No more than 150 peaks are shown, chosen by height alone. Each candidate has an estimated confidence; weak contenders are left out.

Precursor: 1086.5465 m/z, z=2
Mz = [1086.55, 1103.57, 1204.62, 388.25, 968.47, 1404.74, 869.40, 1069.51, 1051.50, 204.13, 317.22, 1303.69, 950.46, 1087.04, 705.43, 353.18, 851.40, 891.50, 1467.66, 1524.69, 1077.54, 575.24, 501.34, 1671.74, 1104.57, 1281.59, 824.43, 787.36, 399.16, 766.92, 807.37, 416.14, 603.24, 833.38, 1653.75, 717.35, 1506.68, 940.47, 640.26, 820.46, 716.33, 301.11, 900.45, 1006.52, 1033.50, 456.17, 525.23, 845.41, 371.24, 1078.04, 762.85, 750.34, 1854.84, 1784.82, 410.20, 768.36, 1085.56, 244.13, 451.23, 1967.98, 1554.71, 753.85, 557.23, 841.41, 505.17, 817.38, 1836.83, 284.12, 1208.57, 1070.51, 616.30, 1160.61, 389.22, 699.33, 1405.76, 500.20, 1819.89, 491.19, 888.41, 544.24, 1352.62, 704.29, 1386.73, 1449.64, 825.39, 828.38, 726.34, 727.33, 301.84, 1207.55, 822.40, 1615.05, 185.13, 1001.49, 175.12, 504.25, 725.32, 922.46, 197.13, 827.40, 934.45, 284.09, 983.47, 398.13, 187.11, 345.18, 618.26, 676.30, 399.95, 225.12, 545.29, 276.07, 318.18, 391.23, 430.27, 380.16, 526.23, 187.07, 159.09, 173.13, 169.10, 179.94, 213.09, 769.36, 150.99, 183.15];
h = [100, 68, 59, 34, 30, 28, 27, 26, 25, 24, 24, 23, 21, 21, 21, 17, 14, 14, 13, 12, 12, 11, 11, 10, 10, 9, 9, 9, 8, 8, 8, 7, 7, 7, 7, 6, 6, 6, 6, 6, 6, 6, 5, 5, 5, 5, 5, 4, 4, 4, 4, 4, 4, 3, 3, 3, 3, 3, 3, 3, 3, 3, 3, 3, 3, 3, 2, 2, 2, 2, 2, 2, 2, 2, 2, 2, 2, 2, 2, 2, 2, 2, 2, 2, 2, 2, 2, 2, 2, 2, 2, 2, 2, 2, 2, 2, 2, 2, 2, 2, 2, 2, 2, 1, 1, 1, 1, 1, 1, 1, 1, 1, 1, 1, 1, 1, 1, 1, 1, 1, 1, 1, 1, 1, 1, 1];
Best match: [Gln->pyro-Glu]-QIQGDDKTVTPDADGFIALGK - 99%
Modified residues: cyclisation to pyroglutamate on the N-terminus
Molecular formula: C95H150N24O34
Theoretical neutral mass: 2171.0746 Da
Matched intensity: 80%
Bond coverage: 18 of 20
Source protein: Methyltransferase type 11 domain-containing protein (SMACR_04457, A0A8S9A1M8)
Protein's organism: Sordaria macrospora
Stretches of unproven order: Q1-I2, G20-K21
What each peak is: 185.13 (int IA), 187.07 (int DA), 187.11 (y2-NH3+), 197.13 (a2+), 204.13 (y2+), 213.09 (int PD), 225.12 (b2+), 244.13 (int DK), 284.12 (int PDA), 301.11 (int QGD), 317.22 (y3+), 318.18 (int GFI), 345.18 (int DKT), 353.18 (b3+), 388.25 (y4+), 389.22 (int GFIA), 410.20 (b4+), 416.14 (int QGDD), 430.27 (int KTVT), 456.17 (int PDADG), 501.34 (y5+), 525.23 (b5+), 603.24 (int PDADGF), 640.26 (b6+), 705.43 (y7+), 725.32 (b14-H2O++), 750.34 (b7-H2O+), 753.85 (b15-H2O++), 762.85 (b15++), 766.92 (y15++), 768.36 (b7+), 820.46 (y8+), 824.43 (y16++), 841.41 (a8+), 851.40 (b8-H2O+), 869.40 (b8+), 891.50 (y9+), 940.47 (a9+), 950.46 (b9-H2O+), 968.47 (b9+), 1006.52 (y10+), 1051.50 (b10-H2O+), 1069.51 (b10+), 1077.54 (p-H2O++), 1078.04 (p-H2O++ iso1), 1086.55 (p++), 1103.57 (y11+), 1104.57 (y11+ iso1), 1204.62 (y12+), 1281.59 (b12+), 1303.69 (y13+), 1352.62 (b13+), 1386.73 (y14-H2O+), 1404.74 (y14+), 1449.64 (b14-H2O+), 1467.66 (b14+), 1506.68 (b15-H2O+), 1524.69 (b15+), 1653.75 (b16-H2O+), 1671.74 (b16+), 1784.82 (b17+), 1819.89 (y18+)

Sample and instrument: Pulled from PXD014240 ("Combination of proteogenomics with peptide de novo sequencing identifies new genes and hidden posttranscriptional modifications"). Organism(s): Sordaria macrospora. The sample: strain: R19027 (wild type); genotype: wild type; genome: PRJNA391581; material: mycelium; time: 7 days; medium: BMM liquid medium; method: trypsin digestion, pH 8. Protease for the digest: trypsin.